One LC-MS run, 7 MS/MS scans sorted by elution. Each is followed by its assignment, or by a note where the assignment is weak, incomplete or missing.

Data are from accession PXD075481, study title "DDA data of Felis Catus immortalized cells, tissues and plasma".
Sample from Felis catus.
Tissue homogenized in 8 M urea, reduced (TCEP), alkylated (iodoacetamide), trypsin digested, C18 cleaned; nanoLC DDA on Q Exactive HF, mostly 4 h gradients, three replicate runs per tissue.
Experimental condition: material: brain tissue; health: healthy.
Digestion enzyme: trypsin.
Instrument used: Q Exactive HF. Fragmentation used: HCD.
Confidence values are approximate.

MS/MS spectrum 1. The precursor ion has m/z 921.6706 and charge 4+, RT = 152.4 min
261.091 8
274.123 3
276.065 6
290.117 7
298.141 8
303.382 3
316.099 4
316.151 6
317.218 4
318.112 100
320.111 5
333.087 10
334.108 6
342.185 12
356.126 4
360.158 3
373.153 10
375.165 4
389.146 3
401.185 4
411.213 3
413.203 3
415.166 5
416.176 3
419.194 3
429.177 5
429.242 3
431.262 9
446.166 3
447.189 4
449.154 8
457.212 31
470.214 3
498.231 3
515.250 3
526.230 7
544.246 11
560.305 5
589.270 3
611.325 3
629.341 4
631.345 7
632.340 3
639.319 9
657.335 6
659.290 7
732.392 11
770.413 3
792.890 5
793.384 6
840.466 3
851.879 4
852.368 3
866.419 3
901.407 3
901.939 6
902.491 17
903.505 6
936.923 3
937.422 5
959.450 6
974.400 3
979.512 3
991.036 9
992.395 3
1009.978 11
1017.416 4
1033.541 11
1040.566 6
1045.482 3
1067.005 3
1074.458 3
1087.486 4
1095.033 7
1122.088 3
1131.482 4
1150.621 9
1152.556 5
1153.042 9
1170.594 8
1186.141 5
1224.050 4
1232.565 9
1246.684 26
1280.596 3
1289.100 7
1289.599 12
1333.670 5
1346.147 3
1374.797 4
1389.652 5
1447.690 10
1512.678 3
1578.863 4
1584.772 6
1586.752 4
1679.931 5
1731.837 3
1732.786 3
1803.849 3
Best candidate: MGEMPLMDSILC[+57.0215]DGLTDAFHNYHMGITAENVAK picked at isotope +2
Probability correct: 0.99
Peak labels:
| m/z | ion |
|---|---|
| 318.112 | b3 |
| 457.212 | internal PLMD |
| 902.491 | y9 |
| 1289.599 | y23^2 M+1 |
| 342.185 | internal MPL |
| 544.246 | internal PLMDS |
| 732.392 | y7 |
| 1033.541 | y10 |
| 1009.978 | y18^2 |
| 1447.690 | y13 |
| 333.087 | internal C[+57.0215]DG |
| 431.262 | y4 |
| 1232.565 | y22^2 |
| 298.141 | internal DSI-H2O |
| 449.154 | b4 |
| 1170.594 | y11 |
| 261.091 | internal EM |
| 1095.033 | y20^2 |
| 290.117 | a3 |
| 1289.100 | y23^2 |
| 659.290 | b6 |
| 631.345 | y6 |
| 901.939 | y16^2 |
| 1584.772 | y14 |
| 657.335 | internal PLMDSI |
| 276.065 | internal C[+57.0215]D |
| 959.450 | y17^2 |
| 316.151 | internal DSI |
| 334.108 | internal MDS |
| 792.890 | y14^2 |
| 560.305 | y5 |
| 1333.670 | y12 |
| 1152.556 | y21^2 |
| 415.166 | internal GEMP |
| 317.218 | y3 |
| 316.099 | internal MDS-H2O |
| 1224.050 | y22-NH3^2 |
| 447.189 | internal LMDS |
| 1731.837 | y15 |
| 274.123 | internal LC[+57.0215] |
| 1732.786 | b31^2 |
| 470.214 | internal AFHN |
| 866.419 | y15^2 |
| 360.158 | internal LMD |
| 992.395 | b9 |
| 1280.596 | y23-NH3^2 |

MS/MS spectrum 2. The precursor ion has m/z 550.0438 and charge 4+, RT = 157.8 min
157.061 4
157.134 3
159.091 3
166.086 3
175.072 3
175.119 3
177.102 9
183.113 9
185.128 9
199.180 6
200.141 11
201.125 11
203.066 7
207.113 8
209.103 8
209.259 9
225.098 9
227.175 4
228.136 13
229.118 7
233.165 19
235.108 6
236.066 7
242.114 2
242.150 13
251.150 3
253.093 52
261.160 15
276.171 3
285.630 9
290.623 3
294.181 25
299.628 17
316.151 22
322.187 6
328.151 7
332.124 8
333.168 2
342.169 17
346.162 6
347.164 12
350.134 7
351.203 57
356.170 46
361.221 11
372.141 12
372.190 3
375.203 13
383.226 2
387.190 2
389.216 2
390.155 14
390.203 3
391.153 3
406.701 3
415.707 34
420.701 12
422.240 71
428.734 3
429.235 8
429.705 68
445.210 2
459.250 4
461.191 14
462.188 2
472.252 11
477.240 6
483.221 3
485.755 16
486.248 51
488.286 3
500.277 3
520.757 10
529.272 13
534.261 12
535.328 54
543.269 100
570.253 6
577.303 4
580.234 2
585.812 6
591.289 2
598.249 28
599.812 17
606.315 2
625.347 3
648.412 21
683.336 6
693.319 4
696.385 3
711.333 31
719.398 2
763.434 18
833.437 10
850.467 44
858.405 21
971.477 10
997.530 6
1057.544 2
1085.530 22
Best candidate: DHHAHLFLNIFSDILAGFK picked at isotope +2
Probability correct: 0.99
Peak labels:
| m/z | ion |
|---|---|
| 543.269 | b9^2 |
| 422.240 | y4 |
| 429.705 | b7^2 |
| 351.203 | y3 |
| 535.328 | y5 |
| 253.093 | b2 |
| 486.248 | b8^2 |
| 356.170 | b6^2 |
| 850.467 | y8 |
| 711.333 | b6 |
| 598.249 | b5 |
| 294.181 | y2 |
| 1085.530 | b9 |
| 316.151 | internal SDI |
| 858.405 | b7 |
| 648.412 | y6 |
| 233.165 | internal LF-CO |
| 763.434 | y7 |
| 599.812 | b10^2 |
| 299.628 | b5^2 |
| 261.160 | internal LF |
| 390.155 | b3 |
| 461.191 | b4 |
| 375.203 | internal FLN |
| 228.136 | internal LN |
| 242.150 | internal LAG |
| 534.261 | b9-H2O^2 |
| 420.701 | b7-H2O^2 |
| 347.164 | b6-H2O^2 |
| 372.141 | b3-H2O |
| 200.141 | internal LN-CO |
| 201.125 | internal DI-CO |
| 833.437 | y8-NH3 |
| 971.477 | b8 |
| 225.098 | a2 |
| 185.128 | internal LA |
| 429.235 | internal SDIL |
| 209.103 | internal HA |
| 207.113 | internal FS-CO |
| 332.124 | internal FSD-H2O |
| 350.134 | internal FSD |
| 203.066 | internal SD |
| 229.118 | internal DI |
| 235.108 | internal FS |
| 683.336 | a6 |
| 346.162 | internal HHA |
| 997.530 | y9 |
| 570.253 | a5 |
| 477.240 | b8-H2O^2 |
| 199.180 | internal IL-CO |
| 322.187 | internal AHL |
| 693.319 | b6-H2O |
| 459.250 | internal HAHL |
| 227.175 | internal IL |
| 276.171 | y2-H2O |
| 251.150 | internal HL |
| 175.072 | internal SD-CO |
| 290.623 | b5-H2O^2 |
| 157.134 | internal LA-CO |
| 488.286 | internal LFLN |
| 483.221 | internal HHAH |
| 591.289 | b10-NH3^2 |
| 389.216 | internal LAGF |
| 580.234 | b5-H2O |

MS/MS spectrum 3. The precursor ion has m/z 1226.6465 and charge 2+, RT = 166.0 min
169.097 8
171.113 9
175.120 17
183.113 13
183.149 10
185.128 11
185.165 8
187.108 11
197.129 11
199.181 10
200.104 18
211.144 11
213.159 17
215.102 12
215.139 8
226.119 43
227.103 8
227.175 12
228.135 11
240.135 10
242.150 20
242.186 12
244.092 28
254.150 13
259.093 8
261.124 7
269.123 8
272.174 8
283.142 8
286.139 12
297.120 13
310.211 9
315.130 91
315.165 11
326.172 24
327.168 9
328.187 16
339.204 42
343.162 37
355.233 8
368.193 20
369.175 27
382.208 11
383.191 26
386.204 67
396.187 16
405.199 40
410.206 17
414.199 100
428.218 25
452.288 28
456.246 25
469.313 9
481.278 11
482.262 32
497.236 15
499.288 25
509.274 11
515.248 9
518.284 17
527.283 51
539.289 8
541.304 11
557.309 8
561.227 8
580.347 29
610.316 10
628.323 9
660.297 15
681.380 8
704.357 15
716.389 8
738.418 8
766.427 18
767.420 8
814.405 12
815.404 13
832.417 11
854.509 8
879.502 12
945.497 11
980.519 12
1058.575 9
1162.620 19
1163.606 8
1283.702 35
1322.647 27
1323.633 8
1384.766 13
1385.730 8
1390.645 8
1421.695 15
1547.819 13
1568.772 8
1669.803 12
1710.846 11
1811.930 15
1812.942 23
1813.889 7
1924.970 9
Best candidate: AGADVIITYYTPQLLQWLKEE picked at isotope +1
Probability correct: 0.99
Peak labels:
| m/z | ion |
|---|---|
| 414.199 | b5 |
| 315.130 | b4 |
| 386.204 | a5 |
| 527.283 | b6 |
| 339.204 | internal PQL |
| 405.199 | y3 |
| 343.162 | internal GADV |
| 1283.702 | y10 |
| 580.347 | internal PQLLQ |
| 452.288 | internal PQLL |
| 244.092 | internal GAD |
| 499.288 | a6 |
| 1812.942 | y14 M+1 |
| 200.104 | b3 |
| 766.427 | internal PQLLQW |
| 518.284 | y4 |
| 396.187 | b5-H2O |
| 328.187 | internal DVI |
| 704.357 | y5 |
| 1811.930 | y14 |
| 1384.766 | y11 |
| 815.404 | y6-NH3 |
| 1547.819 | y12 |
| 297.120 | b4-H2O |
| 286.139 | internal ADV |
| 814.405 | y6-H2O |
| 509.274 | b6-H2O |
| 945.497 | y7 |
| 1710.846 | y13 |
| 832.417 | y6 |
| 327.168 | internal TPQ |
| 1924.970 | y15 |
| 1058.575 | y8 |
| 557.309 | internal WLKE |
| 355.233 | internal QLL |
| 259.093 | y2-H2O |

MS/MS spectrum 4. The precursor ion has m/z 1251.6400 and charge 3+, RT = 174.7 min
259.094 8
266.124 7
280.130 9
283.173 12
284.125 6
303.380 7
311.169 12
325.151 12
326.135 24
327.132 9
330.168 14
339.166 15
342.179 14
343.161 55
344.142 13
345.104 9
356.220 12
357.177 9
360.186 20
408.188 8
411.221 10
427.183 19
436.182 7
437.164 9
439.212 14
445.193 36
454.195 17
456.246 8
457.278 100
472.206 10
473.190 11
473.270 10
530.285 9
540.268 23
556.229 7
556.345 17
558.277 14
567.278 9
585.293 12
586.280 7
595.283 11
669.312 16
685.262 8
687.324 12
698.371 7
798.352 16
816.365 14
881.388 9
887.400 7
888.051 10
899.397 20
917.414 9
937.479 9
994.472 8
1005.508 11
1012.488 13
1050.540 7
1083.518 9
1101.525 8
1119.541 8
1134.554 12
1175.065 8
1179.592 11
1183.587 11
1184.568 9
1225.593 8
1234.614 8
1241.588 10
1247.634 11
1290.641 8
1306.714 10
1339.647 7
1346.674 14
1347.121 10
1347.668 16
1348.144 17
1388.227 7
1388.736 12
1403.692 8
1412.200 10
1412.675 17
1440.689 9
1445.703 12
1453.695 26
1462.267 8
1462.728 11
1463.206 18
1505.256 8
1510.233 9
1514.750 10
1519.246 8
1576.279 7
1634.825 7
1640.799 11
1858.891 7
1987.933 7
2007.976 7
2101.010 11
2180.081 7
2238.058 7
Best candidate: TIDDLEETLASAKEENVEIHQTLDQ[+0.9840]TLLELNNL
Probability correct: 0.85
Peak labels:
| m/z | ion |
|---|---|
| 343.161 | y3-NH3 |
| 445.193 | b4 |
| 540.268 | b5-H2O |
| 360.186 | y3 |
| 899.397 | b8-H2O |
| 427.183 | b4-H2O |
| 1463.206 | b26^2 |
| 1348.144 | b24^2 |
| 1412.675 | b25^2 |
| 669.312 | b6-H2O |
| 798.352 | b7-H2O |
| 339.166 | internal ELN-H2O |
| 816.365 | b7 |
| 330.168 | b3 |
| 342.179 | y3-H2O |
| 558.277 | b5 |
| 344.142 | internal IDD |
| 1012.488 | b9-H2O |
| 585.293 | y5-NH3 |
| 687.324 | b6 |
| 356.220 | internal LLE |
| 1183.587 | b21^2 |
| 473.190 | internal DDLE |
| 1247.634 | y21^2 |
| 2101.010 | b19 |
| 1640.799 | b29^2 |
| 472.206 | internal EENV |
| 473.270 | y4 |
| 1241.588 | b12-H2O |
| 530.285 | a5 |
| 917.414 | b8 |
| 357.177 | internal ELN |
| 1083.518 | b10-H2O |
| 1101.525 | b10 |
| 1403.692 | b25-H2O^2 |
| 259.094 | internal EE |
| 994.472 | b18^2 |
| 1290.641 | b23^2 |
| 1225.593 | b22-NH3^2 |
| 1175.065 | b21-NH3^2 |
| 456.246 | y4-NH3 |
| 1119.541 | b20^2 |
| 2238.058 | b20 |
| 1987.933 | b18 |
| 1576.279 | b28^2 |
| 1858.891 | b17 |
| 698.371 | y6-NH3 |
| 1339.647 | b24-NH3^2 |
| 1634.825 | y14-H2O |
| 266.124 | internal HQ |

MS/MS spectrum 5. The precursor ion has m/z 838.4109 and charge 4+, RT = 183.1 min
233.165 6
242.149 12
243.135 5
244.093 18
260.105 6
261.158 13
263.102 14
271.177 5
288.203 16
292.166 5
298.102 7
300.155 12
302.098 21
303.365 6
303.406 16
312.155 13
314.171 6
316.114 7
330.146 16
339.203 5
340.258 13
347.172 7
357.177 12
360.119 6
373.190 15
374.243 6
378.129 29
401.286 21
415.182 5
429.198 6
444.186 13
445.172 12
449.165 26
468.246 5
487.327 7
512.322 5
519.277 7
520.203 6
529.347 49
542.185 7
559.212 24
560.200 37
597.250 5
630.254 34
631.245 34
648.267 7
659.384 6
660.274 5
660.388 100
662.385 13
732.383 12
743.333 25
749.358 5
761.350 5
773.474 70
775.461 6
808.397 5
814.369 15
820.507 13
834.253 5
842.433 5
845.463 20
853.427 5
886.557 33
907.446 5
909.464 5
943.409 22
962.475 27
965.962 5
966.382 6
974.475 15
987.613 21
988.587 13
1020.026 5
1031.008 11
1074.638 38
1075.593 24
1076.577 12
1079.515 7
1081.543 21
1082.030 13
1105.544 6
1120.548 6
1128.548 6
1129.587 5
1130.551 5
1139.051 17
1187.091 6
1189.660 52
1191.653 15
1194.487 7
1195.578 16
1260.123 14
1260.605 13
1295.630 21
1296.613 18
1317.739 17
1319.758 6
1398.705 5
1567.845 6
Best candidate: QAFDDAIAELDTLNEDSYKDSTLIMQLLR with a sodium ion in place of a proton (+21.982 Da) (unlocalised)
Probability correct: 0.90
Peak labels:
| m/z | ion |
|---|---|
| 660.388 | y5 |
| 773.474 | y6 |
| 1189.660 | y10 |
| 529.347 | y4 |
| 1074.638 | y9 |
| 560.200 | b5-NH3 |
| 630.254 | b6-H2O |
| 631.245 | b6-NH3 |
| 886.557 | y7 |
| 378.129 | internal FDD |
| 449.165 | internal AFDD |
| 743.333 | b7-H2O |
| 559.212 | b5-H2O |
| 943.409 | b9-H2O |
| 302.098 | internal DDA |
| 1081.543 | y18^2 |
| 401.286 | y3 |
| 1295.630 | y22^2 |
| 987.613 | y8 |
| 1139.051 | y19^2 |
| 1317.739 | y11 |
| 288.203 | y2 |
| 330.146 | b3-NH3 |
| 1195.578 | y20^2 |
| 974.475 | y16^2 |
| 373.190 | internal IMQ |
| 814.369 | b8-H2O |
| 263.102 | internal FD |
| 1260.123 | y21^2 |
| 444.186 | b4-H2O |
| 242.149 | internal QL |
| 300.155 | internal DAI |
| 445.172 | b4-NH3 |
| 1031.008 | y17^2 |
| 347.172 | b3 |
| 648.267 | b6 |
| 659.384 | y11^2 |
| 429.198 | internal AELD |
| 314.171 | internal IAE |
| 1567.845 | y13 |
| 1187.091 | y20-NH3^2 |
| 260.105 | internal MQ |
| 292.166 | internal YK |
| 761.350 | b7 |
| 1130.551 | y19-NH3^2 |
| 512.322 | y4-NH3 |
| 243.135 | internal EL |
| 271.177 | y2-NH3 |
| 415.182 | internal DDAI |
| 965.962 | y16-NH3^2 |

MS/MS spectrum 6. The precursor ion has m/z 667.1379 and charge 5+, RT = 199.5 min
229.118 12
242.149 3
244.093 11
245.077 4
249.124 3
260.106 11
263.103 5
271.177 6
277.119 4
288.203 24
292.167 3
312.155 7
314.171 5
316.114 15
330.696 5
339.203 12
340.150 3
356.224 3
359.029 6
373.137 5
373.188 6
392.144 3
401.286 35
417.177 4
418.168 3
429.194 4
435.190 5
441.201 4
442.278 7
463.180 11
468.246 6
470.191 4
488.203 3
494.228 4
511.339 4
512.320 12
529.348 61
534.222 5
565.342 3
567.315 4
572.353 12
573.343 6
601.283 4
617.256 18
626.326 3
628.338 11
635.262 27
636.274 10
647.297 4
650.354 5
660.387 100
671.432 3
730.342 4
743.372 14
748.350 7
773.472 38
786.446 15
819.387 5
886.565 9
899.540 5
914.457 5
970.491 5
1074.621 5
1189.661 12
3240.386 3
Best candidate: TAFDEAIAELDTLNEESYKDSTLIMQLLR picked at isotope +2
Probability correct: 0.90
Peak labels:
| m/z | ion |
|---|---|
| 660.387 | y5 |
| 529.348 | y4 |
| 773.472 | y6 |
| 401.286 | y3 |
| 635.262 | b6 |
| 288.203 | y2 |
| 617.256 | b6-H2O |
| 316.114 | internal DEA |
| 1189.661 | y10 |
| 512.320 | y4-NH3 |
| 229.118 | internal LD |
| 260.106 | internal MQ |
| 463.180 | internal AFDE |
| 244.093 | internal NE |
| 748.350 | b7 |
| 373.188 | internal IMQ |
| 271.177 | y2-NH3 |
| 435.190 | b4 |
| 314.171 | internal EAI |
| 1074.621 | y9 |
| 263.103 | internal FD |
| 373.137 | internal NEE |
| 819.387 | b8 |
| 330.696 | y5^2 |
| 970.491 | y16^2 |
| 429.194 | internal DEAI |
| 494.228 | internal SYKD |
| 245.077 | internal DE |
| 417.177 | b4-H2O |
| 730.342 | b7-H2O |
| 242.149 | internal QL |
| 292.167 | a3 |
| 392.144 | internal FDE |

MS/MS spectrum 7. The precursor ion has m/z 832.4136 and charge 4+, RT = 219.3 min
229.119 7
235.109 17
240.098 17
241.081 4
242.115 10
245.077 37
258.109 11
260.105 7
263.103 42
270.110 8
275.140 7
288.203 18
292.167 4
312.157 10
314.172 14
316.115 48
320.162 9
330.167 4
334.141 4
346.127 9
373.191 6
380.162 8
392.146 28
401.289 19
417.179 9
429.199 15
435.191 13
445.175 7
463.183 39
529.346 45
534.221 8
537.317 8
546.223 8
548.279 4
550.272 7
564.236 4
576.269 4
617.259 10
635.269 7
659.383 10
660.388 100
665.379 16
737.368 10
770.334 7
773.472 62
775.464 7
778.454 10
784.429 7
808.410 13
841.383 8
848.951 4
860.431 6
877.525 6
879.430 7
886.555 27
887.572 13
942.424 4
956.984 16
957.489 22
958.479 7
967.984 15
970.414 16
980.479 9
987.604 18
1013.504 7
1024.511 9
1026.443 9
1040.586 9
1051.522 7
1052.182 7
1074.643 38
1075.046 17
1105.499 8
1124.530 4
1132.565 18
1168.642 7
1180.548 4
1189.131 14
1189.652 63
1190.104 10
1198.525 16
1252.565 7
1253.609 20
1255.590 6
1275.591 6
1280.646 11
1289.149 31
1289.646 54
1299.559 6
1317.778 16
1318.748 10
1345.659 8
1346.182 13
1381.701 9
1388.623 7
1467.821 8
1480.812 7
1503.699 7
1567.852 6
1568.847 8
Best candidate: TAFDEAIAELDTLSEESYKDSTLVM[+15.9949]QLLR + a sodium ion in place of a proton (+21.982 Da) (site open)
Probability correct: 0.40
Peak labels:
| m/z | ion |
|---|---|
| 529.346 | y4 |
| 401.289 | y3 |
| 288.203 | y2 |
| 1198.525 | b11 |
| 970.414 | b9 |
| 435.191 | b4 |
| 617.259 | b6-H2O |
| 417.179 | b4-H2O |
| 320.162 | b3 |
| 546.223 | b5-H2O |
| 1052.182 | y27^3 |
| 775.464 | y6 |
| 635.269 | b6 |
| 860.431 | y22^3 |
| 1299.559 | b12 |
| 564.236 | b5 |
| 942.424 | a9 |
| 292.167 | a3 |